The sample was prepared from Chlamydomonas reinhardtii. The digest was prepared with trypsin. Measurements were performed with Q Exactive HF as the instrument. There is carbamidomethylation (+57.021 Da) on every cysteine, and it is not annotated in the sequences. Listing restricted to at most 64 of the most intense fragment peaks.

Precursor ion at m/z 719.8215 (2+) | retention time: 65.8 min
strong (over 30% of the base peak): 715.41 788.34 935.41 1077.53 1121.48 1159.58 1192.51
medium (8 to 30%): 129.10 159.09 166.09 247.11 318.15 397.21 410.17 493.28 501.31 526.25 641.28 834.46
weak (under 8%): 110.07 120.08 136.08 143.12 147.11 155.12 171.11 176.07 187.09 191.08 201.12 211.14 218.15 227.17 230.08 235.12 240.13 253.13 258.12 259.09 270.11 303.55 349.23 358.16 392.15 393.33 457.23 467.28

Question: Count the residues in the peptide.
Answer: Length: 11 residues.

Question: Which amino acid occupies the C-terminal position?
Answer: Lysine, symbol K.

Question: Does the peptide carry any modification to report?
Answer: Yes, the peptide is modified: oxidation on M2.

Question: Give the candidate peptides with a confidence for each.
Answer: VM[Oxidation]AWFFDEYSK - 99%

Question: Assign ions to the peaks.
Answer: 935.41 y7 | 1192.51 y9 | 788.34 y6 | 1121.48 y8 | 641.28 y5 | 247.11 b2 | 397.21 y3 | 129.10 y1-H2O | 526.25 y4 | 318.15 b3 | 410.17 internal-FFD | 159.09 W immonium | 120.08 F immonium | 147.11 y1 | 136.08 Y immonium | 258.12 internal-AW